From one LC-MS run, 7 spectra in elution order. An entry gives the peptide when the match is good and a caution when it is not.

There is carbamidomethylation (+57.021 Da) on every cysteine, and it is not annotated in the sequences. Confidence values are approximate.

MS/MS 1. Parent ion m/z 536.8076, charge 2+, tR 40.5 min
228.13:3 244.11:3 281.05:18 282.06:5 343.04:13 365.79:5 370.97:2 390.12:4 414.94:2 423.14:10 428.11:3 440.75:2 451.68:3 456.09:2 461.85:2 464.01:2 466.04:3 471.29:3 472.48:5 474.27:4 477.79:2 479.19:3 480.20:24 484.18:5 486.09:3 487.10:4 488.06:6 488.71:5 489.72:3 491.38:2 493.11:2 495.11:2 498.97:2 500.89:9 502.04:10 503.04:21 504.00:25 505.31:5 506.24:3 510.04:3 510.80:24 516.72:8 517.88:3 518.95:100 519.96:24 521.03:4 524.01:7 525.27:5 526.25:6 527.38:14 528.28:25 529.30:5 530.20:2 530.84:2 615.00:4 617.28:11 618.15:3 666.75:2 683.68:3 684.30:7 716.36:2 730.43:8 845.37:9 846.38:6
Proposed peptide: LNDLLNSKR
Estimated confidence: 85%
Next best: -
Peaks accounted for:
b2	228.13
b3	343.04
y3	390.12
y7++	423.14
a4	428.11
b4	456.09
y8++	480.20
y4-H2O	486.09
y5	617.28
y5 M+1	618.15
y6	730.43
y7	845.37
y7 M+1	846.38

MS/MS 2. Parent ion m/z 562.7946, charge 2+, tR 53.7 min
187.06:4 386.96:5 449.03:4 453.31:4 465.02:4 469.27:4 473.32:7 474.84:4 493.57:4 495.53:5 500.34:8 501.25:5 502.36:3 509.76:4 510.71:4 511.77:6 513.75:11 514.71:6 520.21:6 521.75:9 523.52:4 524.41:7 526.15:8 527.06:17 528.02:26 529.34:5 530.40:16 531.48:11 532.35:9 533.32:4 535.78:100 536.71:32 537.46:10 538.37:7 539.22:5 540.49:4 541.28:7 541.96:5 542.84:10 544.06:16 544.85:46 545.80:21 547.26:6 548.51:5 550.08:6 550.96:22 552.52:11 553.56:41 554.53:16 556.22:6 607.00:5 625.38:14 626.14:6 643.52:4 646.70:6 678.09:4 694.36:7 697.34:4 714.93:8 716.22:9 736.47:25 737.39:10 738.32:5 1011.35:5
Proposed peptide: IGDTIVEYSK
Estimated confidence: 45%
Next best: -
Peaks accounted for:
b5	500.34
y4	526.15
p-H2O++	553.56
y5	625.38

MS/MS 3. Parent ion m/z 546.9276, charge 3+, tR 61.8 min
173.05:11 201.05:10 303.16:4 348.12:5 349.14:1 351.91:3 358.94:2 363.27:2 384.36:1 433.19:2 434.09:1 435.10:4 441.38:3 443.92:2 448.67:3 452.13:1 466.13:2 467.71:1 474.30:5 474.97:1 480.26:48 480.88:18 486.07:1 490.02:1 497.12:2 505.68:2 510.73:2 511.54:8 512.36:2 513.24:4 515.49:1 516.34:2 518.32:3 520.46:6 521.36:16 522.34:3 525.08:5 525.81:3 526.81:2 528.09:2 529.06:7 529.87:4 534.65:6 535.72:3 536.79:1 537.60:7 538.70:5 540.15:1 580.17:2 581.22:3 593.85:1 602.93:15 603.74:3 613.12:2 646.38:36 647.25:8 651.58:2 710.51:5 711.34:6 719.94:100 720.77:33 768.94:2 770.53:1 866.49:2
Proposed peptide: SLFSYCGVGEHVAGR
Estimated confidence: 95%
Next best: -
Peaks accounted for:
a2	173.05
b2	201.05
y3	303.16
b3	348.12
y7++	363.27
b4	435.10
y9++	441.38
y13+++	480.26
y10++	521.36
y11++	602.93
y12++	646.38
y13++	719.94

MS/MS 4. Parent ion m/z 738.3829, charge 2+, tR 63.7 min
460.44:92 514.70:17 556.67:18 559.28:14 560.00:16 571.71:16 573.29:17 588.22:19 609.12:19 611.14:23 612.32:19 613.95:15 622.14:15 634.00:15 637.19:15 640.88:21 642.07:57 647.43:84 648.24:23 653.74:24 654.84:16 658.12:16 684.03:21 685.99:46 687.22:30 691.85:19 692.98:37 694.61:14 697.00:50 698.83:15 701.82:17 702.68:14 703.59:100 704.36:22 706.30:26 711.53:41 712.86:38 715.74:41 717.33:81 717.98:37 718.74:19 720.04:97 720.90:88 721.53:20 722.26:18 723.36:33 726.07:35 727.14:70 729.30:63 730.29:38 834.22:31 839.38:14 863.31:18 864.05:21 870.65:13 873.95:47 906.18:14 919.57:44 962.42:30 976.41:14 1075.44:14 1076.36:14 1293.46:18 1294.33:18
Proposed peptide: LSEALQFVNNQGR
Estimated confidence: 60%
Next best: -
Peaks accounted for:
y5	588.22
b6	642.07
p-H2O++	729.30
y7	834.22
y8	962.42
y9	1075.44

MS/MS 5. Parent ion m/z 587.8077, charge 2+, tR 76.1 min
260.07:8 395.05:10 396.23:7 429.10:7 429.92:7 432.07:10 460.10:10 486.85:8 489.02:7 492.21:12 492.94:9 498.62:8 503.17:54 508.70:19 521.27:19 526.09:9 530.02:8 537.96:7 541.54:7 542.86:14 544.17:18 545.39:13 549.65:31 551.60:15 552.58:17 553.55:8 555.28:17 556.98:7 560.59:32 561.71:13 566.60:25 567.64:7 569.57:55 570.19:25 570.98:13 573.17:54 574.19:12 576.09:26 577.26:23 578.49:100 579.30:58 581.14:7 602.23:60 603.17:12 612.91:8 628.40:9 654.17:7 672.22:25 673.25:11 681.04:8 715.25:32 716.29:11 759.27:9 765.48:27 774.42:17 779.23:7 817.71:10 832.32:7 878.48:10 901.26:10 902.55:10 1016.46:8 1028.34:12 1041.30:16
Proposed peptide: GTDWIVNELK
Estimated confidence: 95%
Next best: -
Peaks accounted for:
y2	260.07
a4	432.07
b4	460.10
y4	503.17
y8++	508.70
b5	573.17
b5 M+1	574.19
p-H2O++	578.49
y5	602.23
y5 M+1	603.17
b6-H2O	654.17
b6	672.22
b6 M+1	673.25
y6	715.25
y6 M+1	716.29
y8	1016.46
b9	1028.34

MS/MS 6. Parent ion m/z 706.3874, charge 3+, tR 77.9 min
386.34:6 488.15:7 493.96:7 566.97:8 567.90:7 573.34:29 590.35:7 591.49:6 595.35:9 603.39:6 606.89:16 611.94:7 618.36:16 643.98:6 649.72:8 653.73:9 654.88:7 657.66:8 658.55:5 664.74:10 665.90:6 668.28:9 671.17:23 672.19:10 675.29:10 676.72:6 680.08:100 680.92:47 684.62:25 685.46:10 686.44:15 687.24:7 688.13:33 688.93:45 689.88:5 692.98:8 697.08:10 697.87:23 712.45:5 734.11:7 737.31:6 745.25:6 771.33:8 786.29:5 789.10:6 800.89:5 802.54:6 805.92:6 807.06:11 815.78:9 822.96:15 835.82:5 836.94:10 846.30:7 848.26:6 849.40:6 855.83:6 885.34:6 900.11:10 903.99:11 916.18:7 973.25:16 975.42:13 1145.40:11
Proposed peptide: TANDAGVFKAEIEPVTLTIK
Estimated confidence: 55%
Next best: -
Peaks accounted for:
b10++	488.15
y11++	606.89
b7-NH3	611.94
b13-H2O++	664.74
y12++	671.17
y15++	822.96
y8	900.11
b9	903.99
y18++	973.25

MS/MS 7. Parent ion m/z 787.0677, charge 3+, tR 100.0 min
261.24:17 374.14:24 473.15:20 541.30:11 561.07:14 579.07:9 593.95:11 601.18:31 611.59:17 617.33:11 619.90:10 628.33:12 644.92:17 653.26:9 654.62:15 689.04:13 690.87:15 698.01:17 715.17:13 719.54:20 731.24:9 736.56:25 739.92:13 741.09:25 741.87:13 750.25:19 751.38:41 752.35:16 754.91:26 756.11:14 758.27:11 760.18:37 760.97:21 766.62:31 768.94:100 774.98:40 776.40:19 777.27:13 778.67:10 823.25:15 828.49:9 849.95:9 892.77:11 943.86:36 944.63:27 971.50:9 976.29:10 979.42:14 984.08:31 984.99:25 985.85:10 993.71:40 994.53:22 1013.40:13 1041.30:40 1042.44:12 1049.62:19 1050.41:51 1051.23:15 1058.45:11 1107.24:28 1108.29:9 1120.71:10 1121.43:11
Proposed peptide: ANRLPINTDLMDCMLQVLNK
Estimated confidence: 85%
Next best: -
Peaks accounted for:
y3	374.14
y4	473.15
y5	601.18
b14++	823.25
b16++	943.86
b17++	993.71
b18++	1050.41
b19++	1107.24

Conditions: Taxon: Pieris rapae rapae. For digestion, trypsin was used. Fragmentation was carried out by CID, with Orbitrap Fusion Lumos as the instrument. Fragment masses are of low resolution, good to about 0.5 m/z.